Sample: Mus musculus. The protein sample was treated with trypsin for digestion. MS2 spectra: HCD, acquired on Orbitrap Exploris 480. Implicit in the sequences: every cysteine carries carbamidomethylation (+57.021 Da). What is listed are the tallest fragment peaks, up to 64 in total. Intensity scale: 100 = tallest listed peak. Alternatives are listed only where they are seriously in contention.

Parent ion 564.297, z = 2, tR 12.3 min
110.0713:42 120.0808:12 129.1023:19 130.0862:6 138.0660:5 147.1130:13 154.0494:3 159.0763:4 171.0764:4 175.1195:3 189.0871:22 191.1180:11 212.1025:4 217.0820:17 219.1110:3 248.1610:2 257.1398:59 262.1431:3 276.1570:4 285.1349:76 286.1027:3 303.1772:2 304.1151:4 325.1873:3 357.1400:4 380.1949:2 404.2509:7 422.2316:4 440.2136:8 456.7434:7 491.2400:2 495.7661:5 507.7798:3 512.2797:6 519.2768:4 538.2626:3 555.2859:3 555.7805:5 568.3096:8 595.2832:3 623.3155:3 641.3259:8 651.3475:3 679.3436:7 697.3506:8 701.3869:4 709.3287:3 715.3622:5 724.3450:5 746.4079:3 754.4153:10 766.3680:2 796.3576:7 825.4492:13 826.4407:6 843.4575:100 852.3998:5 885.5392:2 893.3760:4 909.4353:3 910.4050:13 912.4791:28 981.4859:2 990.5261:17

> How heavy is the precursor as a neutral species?
It is 1126.579 Da, since (m/z − 1.00728) × 2 gives that value.

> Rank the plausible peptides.
  HFPNIDKEK (prob. 99%)

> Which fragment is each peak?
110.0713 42 imm(H)
120.0808 12 imm(F)
129.1023 19 y1-18
130.0862 6 y1-17
138.0660 5 ?
147.1130 13 y1
154.0494 3 ?
159.0763 4 ?
171.0764 4 ?
175.1195 3 ?
189.0871 22 ?
191.1180 11 ?
212.1025 4 internal PN
217.0820 17 ?
219.1110 3 ?
248.1610 2 ?
257.1398 59 a2
262.1431 3 ?
276.1570 4 y2
285.1349 76 b2
286.1027 3 ?
303.1772 2 ?
304.1151 4 ?
325.1873 3 internal PNI
357.1400 4 ?
380.1949 2 ?
404.2509 7 y3
422.2316 4 y7(2+)
440.2136 8 internal PNID
456.7434 7 ?
491.2400 2 b8(2+)
495.7661 5 y8(2+)
507.7798 3 ?
512.2797 6 ?
519.2768 4 y4
538.2626 3 ?
555.2859 3 prec-18(2+)
555.7805 5 prec-17(2+)
568.3096 8 internal PNIDK
595.2832 3 ?
623.3155 3 ?
641.3259 8 ?
651.3475 3 ?
679.3436 7 ?
697.3506 8 internal PNIDKE
701.3869 4 ?
709.3287 3 ?
715.3622 5 ?
724.3450 5 b6
746.4079 3 y6
754.4153 10 ?
766.3680 2 ?
796.3576 7 ?
825.4492 13 y7-18
826.4407 6 y7-17
843.4575 100 y7
852.3998 5 ?
885.5392 2 ?
893.3760 4 ?
909.4353 3 ?
910.4050 13 ?
912.4791 28 ?
981.4859 2 b8
990.5261 17 y8

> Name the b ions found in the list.
b2, b6 and b8.

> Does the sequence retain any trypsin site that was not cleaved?
Yes; the enzyme missed 1, after K7.